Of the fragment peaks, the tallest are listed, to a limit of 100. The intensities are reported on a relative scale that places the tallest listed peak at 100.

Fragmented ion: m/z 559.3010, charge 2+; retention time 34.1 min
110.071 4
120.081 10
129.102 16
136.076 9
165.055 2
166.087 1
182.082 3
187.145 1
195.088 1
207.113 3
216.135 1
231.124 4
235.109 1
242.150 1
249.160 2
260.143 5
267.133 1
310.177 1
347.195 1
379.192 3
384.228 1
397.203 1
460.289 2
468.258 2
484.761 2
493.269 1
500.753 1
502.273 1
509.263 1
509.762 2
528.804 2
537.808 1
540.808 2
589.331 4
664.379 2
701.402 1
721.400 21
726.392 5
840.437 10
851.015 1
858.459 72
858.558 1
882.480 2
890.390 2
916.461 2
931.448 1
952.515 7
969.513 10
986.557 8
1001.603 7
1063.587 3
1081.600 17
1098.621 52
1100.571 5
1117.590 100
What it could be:
1) MKHGQRITF (99%)
Modified residues: none
Molecular formula: C49H80N16O12S
Precursor mass error: +1.1 ppm
Intensity explained: 56%
Backbone bonds with an ion: 6 of 8
Taxon: Homo sapiens
Neutral mass: 1116.587 Da
Stretches of unproven order: Q5-I7
Peak identities: [(110.071, "imm. H"), (120.081, "imm. F"), (166.087, "y1"), (260.143, "b2"), (267.133, "y2"), (379.192, "b3-H2O"), (397.203, "b3"), (664.379, "y5"), (721.400, "y6"), (858.459, "y7"), (952.515, "b8"), (986.557, "y8"), (1117.590, "precursor")]

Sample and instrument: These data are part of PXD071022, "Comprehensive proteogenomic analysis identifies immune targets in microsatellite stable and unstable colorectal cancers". Sample: Homo sapiens. The sample: material: primary tumor tissue (colon); clinical group: colorectal adenocarcinoma; extract: HLA class I peptides (W6/32 immunoprecipitation). Enzyme field: none; sample not digested. Spectrometer: Orbitrap Ascend.